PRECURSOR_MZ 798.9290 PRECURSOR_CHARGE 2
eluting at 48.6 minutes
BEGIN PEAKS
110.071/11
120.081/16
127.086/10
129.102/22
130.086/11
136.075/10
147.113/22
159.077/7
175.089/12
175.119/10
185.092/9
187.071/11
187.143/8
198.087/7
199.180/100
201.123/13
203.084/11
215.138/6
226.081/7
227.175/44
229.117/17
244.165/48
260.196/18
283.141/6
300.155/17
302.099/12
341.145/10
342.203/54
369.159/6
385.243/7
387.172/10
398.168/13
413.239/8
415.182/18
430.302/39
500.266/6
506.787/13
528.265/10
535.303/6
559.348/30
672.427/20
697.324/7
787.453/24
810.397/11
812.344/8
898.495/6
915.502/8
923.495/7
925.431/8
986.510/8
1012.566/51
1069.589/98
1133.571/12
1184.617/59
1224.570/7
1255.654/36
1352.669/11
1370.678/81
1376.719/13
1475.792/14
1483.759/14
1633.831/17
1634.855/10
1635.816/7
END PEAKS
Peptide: ILDADGPQDIEGLLK
Estimated confidence: secure, 99%
Next best: none in contention
Modifications: none; Chemical formula: C70H117N17O25; Calculated monoisotopic mass: 1595.8407 Da; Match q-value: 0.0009; Species: Pseudoramibacter alactolyticus; Observed mass: 1595.843 Da
Marked peaks:
147.113: y1+
260.196: y2+
430.302: y4+
559.348: y5+
672.427: y6+
787.453: y7+
1012.566: y9+
506.787: y9++
1069.589: y10+
535.303: y10++
1184.617: y11+
1255.654: y12+
1370.678: y13+
1483.759: y14+
227.175: b2+
342.203: b3+
413.239: b4+
528.265: b5+
810.397: b8+
925.431: b9+
1224.570: b12+
129.102: y1-H2O+
130.086: y1-NH3+
898.495: y8-NH3+
1352.669: y13-H2O+
199.180: a2+
385.243: a4+
159.077: int DA-CO
187.071: int DA
201.123: int LD-CO
229.117: int LD
283.141: int GPQ
300.155: int LDA
302.099: int DAD
341.145: int PQD
398.168: int DGPQ
415.182: int LDAD

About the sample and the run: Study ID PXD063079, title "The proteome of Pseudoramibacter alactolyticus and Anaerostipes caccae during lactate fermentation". Species listed for the study: Anaerostipes caccae and Pseudoramibacter alactolyticus. The sample: material: cells; time: mid-exponential phase. Proteins were proteolysed with trypsin. Fragment spectra were generated by HCD and measured on Q Exactive.